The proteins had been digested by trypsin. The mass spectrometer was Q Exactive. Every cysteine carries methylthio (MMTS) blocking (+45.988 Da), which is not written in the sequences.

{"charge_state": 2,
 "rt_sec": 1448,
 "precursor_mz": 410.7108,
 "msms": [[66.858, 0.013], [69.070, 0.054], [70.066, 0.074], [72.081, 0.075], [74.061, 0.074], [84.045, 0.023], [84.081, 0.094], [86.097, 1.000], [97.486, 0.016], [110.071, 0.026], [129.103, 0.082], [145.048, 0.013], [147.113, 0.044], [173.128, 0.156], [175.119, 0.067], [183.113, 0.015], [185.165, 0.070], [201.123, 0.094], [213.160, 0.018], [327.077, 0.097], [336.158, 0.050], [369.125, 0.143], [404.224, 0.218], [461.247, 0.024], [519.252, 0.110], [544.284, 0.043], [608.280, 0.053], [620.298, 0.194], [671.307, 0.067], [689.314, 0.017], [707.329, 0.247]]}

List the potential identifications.
- ISTDGATR, near certain

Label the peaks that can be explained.
imm(T)	74.061
imm(L/I)	86.097
a2	173.128
y1	175.119
b2-H2O	183.113
b2	201.123
y4	404.224
y5	519.252
y6	620.298
y7-H2O	689.314
y7	707.329